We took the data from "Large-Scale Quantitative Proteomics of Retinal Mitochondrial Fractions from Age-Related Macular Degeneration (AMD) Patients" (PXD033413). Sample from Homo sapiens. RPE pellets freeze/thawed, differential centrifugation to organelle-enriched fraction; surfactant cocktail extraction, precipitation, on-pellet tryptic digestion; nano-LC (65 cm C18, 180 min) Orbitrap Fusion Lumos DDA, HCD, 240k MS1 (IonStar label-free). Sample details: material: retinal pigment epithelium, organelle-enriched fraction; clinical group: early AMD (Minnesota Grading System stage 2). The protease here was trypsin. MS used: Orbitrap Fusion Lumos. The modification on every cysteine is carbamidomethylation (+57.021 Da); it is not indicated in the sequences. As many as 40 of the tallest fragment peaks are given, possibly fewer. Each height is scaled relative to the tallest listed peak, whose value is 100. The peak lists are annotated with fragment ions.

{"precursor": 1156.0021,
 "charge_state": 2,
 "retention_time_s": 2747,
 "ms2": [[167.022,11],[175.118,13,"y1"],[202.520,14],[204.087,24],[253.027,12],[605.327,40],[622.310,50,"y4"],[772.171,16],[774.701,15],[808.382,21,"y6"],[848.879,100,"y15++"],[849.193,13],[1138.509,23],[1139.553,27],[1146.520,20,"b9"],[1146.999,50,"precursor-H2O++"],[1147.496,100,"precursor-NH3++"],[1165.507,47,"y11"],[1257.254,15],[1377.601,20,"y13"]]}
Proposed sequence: QEEIDYRPDGGAGDADFHYR
How sure: 90%
Modified residues: none
Formula: C99H139N29O36
Calculated mass: 2309.9938 Da
Share of listed intensity explained: 67%
Cleavages seen: 6 of 19
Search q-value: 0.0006
Organism: Homo sapiens
Neutral mass: 2309.990 Da
Stretches of unproven order: Q1-D5, Y6-R7, P8-D9, G10-D14, A15-D16, F17-Y19